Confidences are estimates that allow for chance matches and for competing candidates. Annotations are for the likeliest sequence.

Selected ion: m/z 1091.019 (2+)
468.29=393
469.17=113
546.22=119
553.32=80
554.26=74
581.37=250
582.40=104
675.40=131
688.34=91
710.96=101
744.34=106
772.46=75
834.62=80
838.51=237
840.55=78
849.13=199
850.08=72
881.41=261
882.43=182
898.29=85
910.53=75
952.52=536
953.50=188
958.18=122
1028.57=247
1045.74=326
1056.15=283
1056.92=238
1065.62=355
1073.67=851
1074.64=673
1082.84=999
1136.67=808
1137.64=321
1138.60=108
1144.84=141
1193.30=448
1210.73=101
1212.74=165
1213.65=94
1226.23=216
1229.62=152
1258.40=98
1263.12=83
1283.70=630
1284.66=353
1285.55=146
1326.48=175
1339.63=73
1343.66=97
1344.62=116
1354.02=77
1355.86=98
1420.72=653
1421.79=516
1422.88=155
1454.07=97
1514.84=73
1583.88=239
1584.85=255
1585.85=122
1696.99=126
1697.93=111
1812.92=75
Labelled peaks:
675.40 → y6
838.51 → y7 +Y
952.52 → y8 +N
1065.62 → y9 +L
1136.67 → y10 +A
1283.70 → y11 +F
1420.72 → y12 +H
710.96 → y12^2+
1583.88 → y13 +Y
1696.99 → y14 +L
849.13 → y14^2+
1045.74 → b8
1229.62 → b10 +AL
1343.66 → b11 +N
468.29 → b4-17
581.37 → b5-17
744.34 → b6-17
881.41 → b7-17
1028.57 → b8-17
1212.74 → b10-17
469.17 → b4-17 isotope
582.40 → b5-17 isotope
882.43 → b7-17 isotope
953.50 → y8 isotope
1137.64 → y10 isotope
1213.65 → b10-17 isotope
1284.66 → y11 isotope
1421.79 → y12 isotope
1584.85 → y13 isotope
1697.93 → y14 isotope
Call: QALD(+57.02)LYHFALNYENEAGR (prob. 0.65); or other (prob. 0.35)
Measured neutral mass: 2180.023 Da

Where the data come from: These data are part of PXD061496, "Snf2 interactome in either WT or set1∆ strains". Source species: Saccharomyces cerevisiae. Experimental condition: material: Snf2-GFP affinity purification; extract: GFP nanobody pull-down, in-gel trypsin digest. The digesting enzyme was trypsin. Analysis was carried out on Orbitrap Fusion. Fragments were measured at unit resolution, so match them within 0.5 m/z.